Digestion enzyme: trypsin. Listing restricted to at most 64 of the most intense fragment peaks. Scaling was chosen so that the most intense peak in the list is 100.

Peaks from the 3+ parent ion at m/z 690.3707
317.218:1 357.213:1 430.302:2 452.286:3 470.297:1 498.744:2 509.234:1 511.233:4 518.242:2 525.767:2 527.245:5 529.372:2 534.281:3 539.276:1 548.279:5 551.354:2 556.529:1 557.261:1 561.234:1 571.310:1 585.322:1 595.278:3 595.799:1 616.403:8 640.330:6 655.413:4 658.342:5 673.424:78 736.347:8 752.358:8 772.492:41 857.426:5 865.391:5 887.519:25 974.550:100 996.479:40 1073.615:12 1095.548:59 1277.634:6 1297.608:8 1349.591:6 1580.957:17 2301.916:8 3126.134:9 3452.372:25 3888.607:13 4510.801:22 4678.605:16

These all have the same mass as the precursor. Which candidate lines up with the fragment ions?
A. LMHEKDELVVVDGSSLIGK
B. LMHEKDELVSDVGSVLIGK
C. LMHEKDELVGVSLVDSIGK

B; LMHEKDELVSDVGSVLIGK.

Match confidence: almost certain
Assignments:
mz,ion
317.218,y3
357.213,int(GSVL)
430.302,y4
498.744,b8²⁺
511.233,b4
529.372,y5
539.276,b9-H2O²⁺
548.279,b9²⁺
616.403,y6
655.413,y7-H2O
673.424,y7
736.347,b6-H2O
772.492,y8
865.391,b7-H2O
887.519,y9
974.550,y10
996.479,b8
1073.615,y11
1095.548,b9
1297.608,b11